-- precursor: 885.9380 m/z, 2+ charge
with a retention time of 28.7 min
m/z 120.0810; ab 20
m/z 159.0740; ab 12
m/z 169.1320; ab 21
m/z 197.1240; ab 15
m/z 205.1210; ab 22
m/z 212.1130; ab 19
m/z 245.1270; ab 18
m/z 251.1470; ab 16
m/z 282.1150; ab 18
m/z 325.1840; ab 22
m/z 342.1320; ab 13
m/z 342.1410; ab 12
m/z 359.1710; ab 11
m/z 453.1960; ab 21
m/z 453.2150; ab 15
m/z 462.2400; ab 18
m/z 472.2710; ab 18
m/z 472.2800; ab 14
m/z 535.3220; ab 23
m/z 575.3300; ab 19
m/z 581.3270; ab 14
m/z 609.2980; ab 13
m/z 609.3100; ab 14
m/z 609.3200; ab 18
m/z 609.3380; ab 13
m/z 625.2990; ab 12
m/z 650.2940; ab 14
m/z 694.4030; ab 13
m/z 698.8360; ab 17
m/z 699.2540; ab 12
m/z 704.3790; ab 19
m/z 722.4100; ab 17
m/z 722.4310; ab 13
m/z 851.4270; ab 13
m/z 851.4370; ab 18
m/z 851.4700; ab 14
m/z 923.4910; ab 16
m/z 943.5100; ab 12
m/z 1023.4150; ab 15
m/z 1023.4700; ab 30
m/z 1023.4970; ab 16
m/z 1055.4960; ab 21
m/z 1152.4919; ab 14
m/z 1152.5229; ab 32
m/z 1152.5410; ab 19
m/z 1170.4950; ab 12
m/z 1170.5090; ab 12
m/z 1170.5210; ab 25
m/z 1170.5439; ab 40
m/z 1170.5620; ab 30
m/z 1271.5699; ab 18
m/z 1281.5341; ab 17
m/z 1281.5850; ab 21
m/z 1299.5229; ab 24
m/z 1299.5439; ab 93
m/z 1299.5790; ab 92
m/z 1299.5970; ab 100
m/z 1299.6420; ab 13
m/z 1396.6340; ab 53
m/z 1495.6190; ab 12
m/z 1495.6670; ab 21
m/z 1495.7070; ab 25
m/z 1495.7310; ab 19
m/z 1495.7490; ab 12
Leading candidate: FPNIHLETCDEPVASV (99%)
PTMs: none | Precursor error: +18.1 ppm | Intensity explained: 51% | Species: Homo sapiens
Peak identities:
m/z 120.0810; ab 20; label immonium F
m/z 159.0740; ab 12; label int(AS)
m/z 169.1320; ab 21; label n/a
m/z 197.1240; ab 15; label n/a
m/z 205.1210; ab 22; label y2
m/z 212.1130; ab 19; label n/a
m/z 245.1270; ab 18; label b2
m/z 251.1470; ab 16; label n/a
m/z 282.1150; ab 18; label n/a
m/z 325.1840; ab 22; label int(PNI)
m/z 342.1320; ab 13; label int(DEP)
m/z 342.1410; ab 12; label b3-NH3
m/z 359.1710; ab 11; label b3
m/z 453.1960; ab 21; label n/a
m/z 453.2150; ab 15; label n/a
m/z 462.2400; ab 18; label n/a
m/z 472.2710; ab 18; label b4
m/z 472.2800; ab 14; label y5
m/z 535.3220; ab 23; label n/a
m/z 575.3300; ab 19; label int(PNIHL)
m/z 581.3270; ab 14; label a5
m/z 609.2980; ab 13; label n/a
m/z 609.3100; ab 14; label b5
m/z 609.3200; ab 18; label n/a
m/z 609.3380; ab 13; label n/a
m/z 625.2990; ab 12; label n/a
m/z 650.2940; ab 14; label b11++
m/z 694.4030; ab 13; label a6
m/z 698.8360; ab 17; label b12++
m/z 699.2540; ab 12; label n/a
m/z 704.3790; ab 19; label b6-H2O
m/z 722.4100; ab 17; label b6
m/z 722.4310; ab 13; label n/a
m/z 851.4270; ab 13; label n/a
m/z 851.4370; ab 18; label b7
m/z 851.4700; ab 14; label n/a
m/z 923.4910; ab 16; label n/a
m/z 943.5100; ab 12; label n/a
m/z 1023.4150; ab 15; label n/a
m/z 1023.4700; ab 30; label n/a
m/z 1023.4970; ab 16; label n/a
m/z 1055.4960; ab 21; label b9
m/z 1152.4919; ab 14; label n/a
m/z 1152.5229; ab 32; label b10-H2O
m/z 1152.5410; ab 19; label n/a
m/z 1170.4950; ab 12; label n/a
m/z 1170.5090; ab 12; label n/a
m/z 1170.5210; ab 25; label b10
m/z 1170.5439; ab 40; label n/a
m/z 1170.5620; ab 30; label n/a
m/z 1271.5699; ab 18; label a11
m/z 1281.5341; ab 17; label b11-H2O
m/z 1281.5850; ab 21; label y12-H2O
m/z 1299.5229; ab 24; label n/a
m/z 1299.5439; ab 93; label n/a
m/z 1299.5790; ab 92; label b11
m/z 1299.5970; ab 100; label y12
m/z 1299.6420; ab 13; label n/a
m/z 1396.6340; ab 53; label b12
m/z 1495.6190; ab 12; label n/a
m/z 1495.6670; ab 21; label n/a
m/z 1495.7070; ab 25; label b13
m/z 1495.7310; ab 19; label n/a
m/z 1495.7490; ab 12; label n/a

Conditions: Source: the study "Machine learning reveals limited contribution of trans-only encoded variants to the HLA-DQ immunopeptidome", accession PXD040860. Origin (species): Homo sapiens. Sample conditions: run type: fraction series; strain: IHW09060; material: HLA-homozygous B lymphoblastoid cells; medium: RPMI with 15% fetal bovine serum and sodium pyruvate; extract: HLA-DQ-bound peptides (SPVL3 antibody affinity eluate); fraction: RP-HPLC fraction 23. The peptides under study were measured in the absence of a protease digestion step. MS used: TripleTOF 5600.